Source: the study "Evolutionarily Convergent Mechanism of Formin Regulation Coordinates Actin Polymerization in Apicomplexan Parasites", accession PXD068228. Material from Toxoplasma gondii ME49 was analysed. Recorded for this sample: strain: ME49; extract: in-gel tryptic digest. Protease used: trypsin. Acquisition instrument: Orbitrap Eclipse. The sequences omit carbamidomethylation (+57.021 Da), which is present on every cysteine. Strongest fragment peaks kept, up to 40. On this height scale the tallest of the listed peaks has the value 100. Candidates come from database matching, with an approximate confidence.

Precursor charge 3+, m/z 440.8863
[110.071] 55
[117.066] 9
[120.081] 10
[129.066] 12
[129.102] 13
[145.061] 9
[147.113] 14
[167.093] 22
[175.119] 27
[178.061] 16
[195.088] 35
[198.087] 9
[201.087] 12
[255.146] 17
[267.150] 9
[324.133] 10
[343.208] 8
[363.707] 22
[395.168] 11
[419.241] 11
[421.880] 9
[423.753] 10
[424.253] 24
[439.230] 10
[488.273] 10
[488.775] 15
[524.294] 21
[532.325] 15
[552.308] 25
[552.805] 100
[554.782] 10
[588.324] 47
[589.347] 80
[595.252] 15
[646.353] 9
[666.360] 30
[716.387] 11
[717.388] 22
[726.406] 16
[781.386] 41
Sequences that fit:
#1 GHEAEAHGLFPR (prob. 0.99)
Calculated mass: 1319.6371 Da
Precursor mass error: -0.0 ppm
Intensity explained: 45%
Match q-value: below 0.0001
Protein match: Uncharacterized protein (TGME49_260520, S8F4B9)
Location: 115-126
Peak annotations:
175.119 y1+ +R
419.241 y3+ +FP
532.325 y4+ +L
589.347 y5+ +G
726.406 y6+ +H
363.707 y6++
421.880 y11+++
195.088 b2+ +GH
324.133 b3+ +E
395.168 b4+ +A
198.087 b4++
595.252 b6+ +EA
255.146 y2-NH3+
554.782 y10-H2O++
167.093 a2+
201.087 int EA
110.071 immonium H
120.081 immonium F